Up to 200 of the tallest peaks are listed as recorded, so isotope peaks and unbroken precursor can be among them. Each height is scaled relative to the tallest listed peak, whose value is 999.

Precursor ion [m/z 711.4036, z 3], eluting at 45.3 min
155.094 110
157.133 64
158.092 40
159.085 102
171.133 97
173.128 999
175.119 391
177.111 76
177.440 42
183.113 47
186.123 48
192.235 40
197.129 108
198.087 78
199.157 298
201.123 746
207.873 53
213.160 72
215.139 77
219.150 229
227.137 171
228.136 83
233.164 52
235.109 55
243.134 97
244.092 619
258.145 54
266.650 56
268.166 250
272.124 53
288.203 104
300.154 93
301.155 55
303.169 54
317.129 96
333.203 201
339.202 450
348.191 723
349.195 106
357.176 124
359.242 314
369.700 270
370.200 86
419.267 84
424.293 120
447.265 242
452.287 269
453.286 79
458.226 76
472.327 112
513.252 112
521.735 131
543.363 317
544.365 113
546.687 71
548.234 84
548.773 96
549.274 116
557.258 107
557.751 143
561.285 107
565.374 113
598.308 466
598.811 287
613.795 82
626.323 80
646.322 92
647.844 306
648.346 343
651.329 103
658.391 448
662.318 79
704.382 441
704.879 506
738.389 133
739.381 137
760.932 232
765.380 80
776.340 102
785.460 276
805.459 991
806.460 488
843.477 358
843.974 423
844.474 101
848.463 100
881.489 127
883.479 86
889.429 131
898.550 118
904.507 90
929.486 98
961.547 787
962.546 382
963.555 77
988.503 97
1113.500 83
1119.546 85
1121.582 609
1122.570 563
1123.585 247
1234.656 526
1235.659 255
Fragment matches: 158.092 -> y1-NH3 | 173.128 -> a2 | 175.119 -> y1 | 183.113 -> b2-H2O | 197.129 -> int. VP | 201.123 -> b2 | 268.166 -> int. PGL | 288.203 -> y2 | 300.154 -> int. DAL | 317.129 -> int. C(cam)GV | 339.202 -> int. PGLA | 348.191 -> b3 | 349.195 -> b3 isotope | 359.242 -> y3 | 419.267 -> a4 | 447.265 -> b4 | 452.287 -> int. PGLAI | 472.327 -> y4 | 543.363 -> y5 | 544.365 -> y5 isotope | 561.285 -> y10^2 | 565.374 -> int. PGLAIL | 658.391 -> y6 | 785.460 -> b8 | 805.459 -> y7 | 806.460 -> y7 isotope | 843.477 -> y16^2 | 843.974 -> y16^2 isotope | 844.474 -> y16^2 2nd isotope | 898.550 -> b9 | 961.547 -> y9 | 962.546 -> y9 isotope | 963.555 -> y9 2nd isotope | 1121.582 -> y10 | 1234.656 -> y11 | 1235.659 -> y11 isotope
Candidates:
1. TVFVPGLAILC(cam)GVFDALAIR - 99%
Mods: carbamidomethylation on C11 | Chemical formula: C100H162N24O25S | Theoretical neutral mass: 2131.1864 Da | Backbone bonds with an ion: 14 of 19 | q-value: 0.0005 | Source protein: Exopolyphosphatase (ppx, P0AFL8) | Protein's organism: Escherichia coli

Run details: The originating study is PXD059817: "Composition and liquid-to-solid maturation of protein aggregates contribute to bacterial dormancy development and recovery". This one is from Escherichia coli. Sample conditions: material: cells; extract: insoluble protein aggregates (detergent-washed pellet). The digestion used trypsin. Data were collected on Q Exactive HF.